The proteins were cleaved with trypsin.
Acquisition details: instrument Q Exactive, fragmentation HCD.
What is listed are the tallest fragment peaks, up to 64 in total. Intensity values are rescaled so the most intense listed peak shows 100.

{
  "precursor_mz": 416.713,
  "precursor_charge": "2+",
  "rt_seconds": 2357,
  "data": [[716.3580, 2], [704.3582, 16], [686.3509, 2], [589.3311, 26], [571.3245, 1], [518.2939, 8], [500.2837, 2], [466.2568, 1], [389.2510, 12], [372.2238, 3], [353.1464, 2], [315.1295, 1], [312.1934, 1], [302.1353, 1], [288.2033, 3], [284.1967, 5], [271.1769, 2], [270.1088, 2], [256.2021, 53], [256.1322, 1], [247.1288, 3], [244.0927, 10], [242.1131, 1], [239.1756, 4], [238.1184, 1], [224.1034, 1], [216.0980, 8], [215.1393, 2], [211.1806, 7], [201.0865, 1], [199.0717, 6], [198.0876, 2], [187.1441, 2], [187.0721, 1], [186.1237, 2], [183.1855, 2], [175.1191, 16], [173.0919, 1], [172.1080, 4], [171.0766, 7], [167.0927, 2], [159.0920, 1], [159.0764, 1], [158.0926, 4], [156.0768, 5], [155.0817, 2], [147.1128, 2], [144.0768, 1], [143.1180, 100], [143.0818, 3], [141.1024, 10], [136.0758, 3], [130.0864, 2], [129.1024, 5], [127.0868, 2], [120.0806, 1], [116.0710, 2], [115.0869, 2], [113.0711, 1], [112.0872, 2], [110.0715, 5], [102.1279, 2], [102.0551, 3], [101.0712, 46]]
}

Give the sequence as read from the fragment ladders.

The 2+ precursor ion, m/z 416.713, has neutral mass 831.411 Da.

y ladder as read from the C-terminus, with water plus a proton (19.018) as the base:
y1 175.1191: +156.1013 = R
y2 288.2033: +113.0842 = L/I
y3 389.2510: +101.0477 = T
y4 518.2939: +129.0429 = E
y5 589.3311: +71.0372 = A
y6 704.3582: +115.0271 = D
Taking the last y ion from MH+ leaves 128.06 = A with the terminal +57.02

b-ion ladder, read starting at the N-terminus, from a single proton (1.007):
b2 244.0927: +243.0854 = possibly D + Q, or E + N, or G + W (order not shown)
b3 315.1295: +71.0368 = A

The assignment is [Carbamidomethyl]-ADAETLR, and calculation gives its mass as 831.409 Da. These steps cannot tell L from I.

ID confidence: 0.85
What each peak is: 101.0712 = a1; 102.0551 = imm(E); 112.0872 = imm(R-NH3); 158.0926 = y1-NH3; 175.1191 = y1; 216.0980 = a2; 244.0927 = b2; 271.1769 = y2-NH3; 288.2033 = y2; 302.1353 = internal-AET; 315.1295 = b3; 372.2238 = y3-NH3; 389.2510 = y3; 500.2837 = y4-H2O; 518.2939 = y4; 571.3245 = y5-H2O; 589.3311 = y5; 686.3509 = y6-H2O; 704.3582 = y6